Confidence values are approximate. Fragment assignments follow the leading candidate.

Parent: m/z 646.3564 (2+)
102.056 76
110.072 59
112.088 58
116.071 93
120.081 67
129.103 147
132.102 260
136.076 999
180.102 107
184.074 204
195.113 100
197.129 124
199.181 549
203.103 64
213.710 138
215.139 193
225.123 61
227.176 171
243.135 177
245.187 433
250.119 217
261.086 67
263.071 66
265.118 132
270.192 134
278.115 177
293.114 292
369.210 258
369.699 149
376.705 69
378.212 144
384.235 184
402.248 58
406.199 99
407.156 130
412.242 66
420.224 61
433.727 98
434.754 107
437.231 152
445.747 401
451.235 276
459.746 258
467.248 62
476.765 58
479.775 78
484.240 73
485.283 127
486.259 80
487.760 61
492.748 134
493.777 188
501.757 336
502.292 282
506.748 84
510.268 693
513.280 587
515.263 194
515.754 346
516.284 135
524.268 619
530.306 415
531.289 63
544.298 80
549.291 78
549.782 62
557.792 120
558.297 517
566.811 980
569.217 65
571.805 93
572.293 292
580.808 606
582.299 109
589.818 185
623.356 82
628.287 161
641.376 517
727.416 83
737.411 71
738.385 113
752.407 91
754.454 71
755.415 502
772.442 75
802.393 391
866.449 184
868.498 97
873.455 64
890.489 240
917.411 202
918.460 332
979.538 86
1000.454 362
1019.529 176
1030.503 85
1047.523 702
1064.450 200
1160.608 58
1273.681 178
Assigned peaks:
m/z 132.102: y(1) +L
m/z 245.187: y(2) +L
m/z 270.192: b(2) +RL
m/z 384.235: b(3) +N
m/z 513.280: b(4) +E
m/z 641.376: b(5) +K
m/z 755.415: b(6) +N
m/z 378.212: b(6)++
m/z 459.746: b(7)++ +Y
m/z 1047.523: b(8) +E
m/z 524.268: b(8)++
m/z 1160.608: b(9) +L
m/z 580.808: b(9)++
m/z 227.176: y(2)-H2O
m/z 623.356: b(5)-H2O
m/z 737.411: b(6)-H2O
m/z 738.385: b(6)-NH3
m/z 369.210: b(6)-H2O++
m/z 369.699: b(6)-NH3++
m/z 451.235: b(7)-NH3++
m/z 1030.503: b(8)-NH3
m/z 515.263: b(8)-H2O++
m/z 515.754: b(8)-NH3++
m/z 571.805: b(9)-H2O++
m/z 572.293: b(9)-NH3++
m/z 485.283: a(4)
m/z 1019.529: a(8)
m/z 406.199: internal-YEL
m/z 407.156: internal-NYE
m/z 102.056: imm. E
m/z 112.088: imm. R-NH3
m/z 136.076: imm. Y
Sequence: RLNEKNYELL, probability 0.99
Mods: none; Formula: C57H94N16O18; Calculated monoisotopic mass: 1290.6932 Da; Explained intensity: 43%; Bond coverage: 8 of 9; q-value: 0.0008; Source protein: V-type proton ATPase subunit H (ATP6V1H, Q9UI12); Measured neutral mass: 1290.698 Da; Residues the ladder does not order: R1-L2

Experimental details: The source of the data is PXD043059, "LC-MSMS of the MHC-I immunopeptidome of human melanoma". The biological source of the sample is Homo sapiens. Recorded for this sample: extract: MHC class I immunoprecipitated peptides. Digestion protocol: none (no protease). Measurements were performed with orbitrap as the instrument.